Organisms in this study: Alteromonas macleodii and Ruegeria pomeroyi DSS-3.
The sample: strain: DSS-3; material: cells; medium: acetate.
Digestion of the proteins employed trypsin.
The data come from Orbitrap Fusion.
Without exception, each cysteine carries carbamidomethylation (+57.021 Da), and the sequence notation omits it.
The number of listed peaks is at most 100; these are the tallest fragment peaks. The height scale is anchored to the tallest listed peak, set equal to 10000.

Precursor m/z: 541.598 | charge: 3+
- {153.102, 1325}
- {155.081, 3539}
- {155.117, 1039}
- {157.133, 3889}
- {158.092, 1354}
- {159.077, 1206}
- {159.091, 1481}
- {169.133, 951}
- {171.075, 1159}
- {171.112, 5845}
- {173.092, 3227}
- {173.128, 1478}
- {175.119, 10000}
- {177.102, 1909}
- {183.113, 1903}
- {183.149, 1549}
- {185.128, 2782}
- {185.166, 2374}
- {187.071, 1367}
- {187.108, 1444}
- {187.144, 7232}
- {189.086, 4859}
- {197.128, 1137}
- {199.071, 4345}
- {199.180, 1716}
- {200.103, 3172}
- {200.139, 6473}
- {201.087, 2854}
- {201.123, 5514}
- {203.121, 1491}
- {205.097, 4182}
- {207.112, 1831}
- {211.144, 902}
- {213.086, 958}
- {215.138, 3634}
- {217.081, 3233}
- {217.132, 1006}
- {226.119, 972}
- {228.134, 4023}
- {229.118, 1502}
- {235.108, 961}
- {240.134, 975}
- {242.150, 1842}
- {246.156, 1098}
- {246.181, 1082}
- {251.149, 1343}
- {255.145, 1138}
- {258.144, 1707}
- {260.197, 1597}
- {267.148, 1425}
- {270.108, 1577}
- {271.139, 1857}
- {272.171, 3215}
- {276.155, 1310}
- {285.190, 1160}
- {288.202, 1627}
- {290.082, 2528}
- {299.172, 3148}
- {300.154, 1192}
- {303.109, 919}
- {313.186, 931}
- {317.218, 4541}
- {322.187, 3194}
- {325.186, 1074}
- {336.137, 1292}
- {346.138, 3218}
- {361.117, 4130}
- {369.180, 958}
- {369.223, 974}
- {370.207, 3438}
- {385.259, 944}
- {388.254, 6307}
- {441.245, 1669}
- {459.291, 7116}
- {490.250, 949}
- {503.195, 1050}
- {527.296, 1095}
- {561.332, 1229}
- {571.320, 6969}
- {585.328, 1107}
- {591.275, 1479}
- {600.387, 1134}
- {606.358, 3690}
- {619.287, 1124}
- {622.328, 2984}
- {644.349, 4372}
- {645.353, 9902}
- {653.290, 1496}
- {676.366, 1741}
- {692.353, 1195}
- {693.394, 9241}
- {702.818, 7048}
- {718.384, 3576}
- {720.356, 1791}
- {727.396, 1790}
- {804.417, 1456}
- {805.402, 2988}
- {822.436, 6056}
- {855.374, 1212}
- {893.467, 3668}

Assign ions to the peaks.
mz,ion
693.39,y(7)
459.29,y(5)
388.25,y(4)
822.44,y(8)
171.11,b(2)
317.22,y(3)
361.12,internal ACE
606.36,y(6)
893.47,y(9)
370.21,b(4)
200.10,internal AAG
299.17,b(3)
805.40,y(8)-NH3
271.14,internal QAA
242.15,internal AGL
676.37,y(7)-NH3
441.25,b(5)
260.20,y(2)
804.42,y(8)-H2O
153.10,b(2)-H2O
313.19,internal AAGL
303.11,internal AAC

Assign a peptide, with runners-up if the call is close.
AVQAACEAESFAAGLK
Certainty: very high

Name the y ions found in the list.
y2, y3, y4, y5, y6, y7, y8 and y9.